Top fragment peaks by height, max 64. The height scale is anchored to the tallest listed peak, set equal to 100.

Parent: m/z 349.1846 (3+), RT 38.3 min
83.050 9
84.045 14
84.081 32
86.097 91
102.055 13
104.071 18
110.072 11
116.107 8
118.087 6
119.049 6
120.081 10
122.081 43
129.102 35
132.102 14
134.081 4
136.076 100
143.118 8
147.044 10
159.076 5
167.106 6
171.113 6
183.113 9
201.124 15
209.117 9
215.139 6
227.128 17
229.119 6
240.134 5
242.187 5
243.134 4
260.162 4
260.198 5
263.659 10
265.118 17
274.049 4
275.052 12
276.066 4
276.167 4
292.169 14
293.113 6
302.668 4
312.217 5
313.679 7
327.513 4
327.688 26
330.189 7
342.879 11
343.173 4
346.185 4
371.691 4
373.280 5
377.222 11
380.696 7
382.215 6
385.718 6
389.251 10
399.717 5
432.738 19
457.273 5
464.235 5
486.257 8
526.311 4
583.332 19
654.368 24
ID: YEVAGHLRT (confidence 0.99)
Modified residues: none; Monoisotopic mass: 1044.5352 Da; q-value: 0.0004; Protein match: Nuclear pore membrane glycoprotein 210 (NUP210, Q8TEM1); Location: 1537-1545; Organism: Homo sapiens; Order not fixed by the main ion series: Y1-E2, R8-T9
Fragment annotation: imm. E-H2O (84.045), imm. L/I (86.097), y1-H2O (102.055), imm. H (110.072), imm. Y (136.076), internal VA-CO (143.118), internal VA (171.113), internal EV-CO (201.124), internal EV (229.119), y4++ (263.659), a2 (265.118), y2 (276.167), y5++ (292.169), b2 (293.113), y6++ (327.688), y7++ (377.222), y3 (389.251), y8-H2O++ (432.738), y4 (526.311), y5 (583.332), y6 (654.368)

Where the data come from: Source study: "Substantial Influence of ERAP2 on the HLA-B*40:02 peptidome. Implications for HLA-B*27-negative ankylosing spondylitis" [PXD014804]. Sample origin: Homo sapiens. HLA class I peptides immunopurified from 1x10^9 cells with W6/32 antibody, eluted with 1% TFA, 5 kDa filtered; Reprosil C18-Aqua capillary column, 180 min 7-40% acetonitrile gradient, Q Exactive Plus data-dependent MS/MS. Sample details: strain: HMy2.C1R transfected with HLA-B*40:02; material: B lymphoblastoid cells; extract: HLA class I-bound peptides (W6/32 immunoaffinity, acid elution). Note that the peptides were measured with no protease digestion. Ions fragmented via HCD.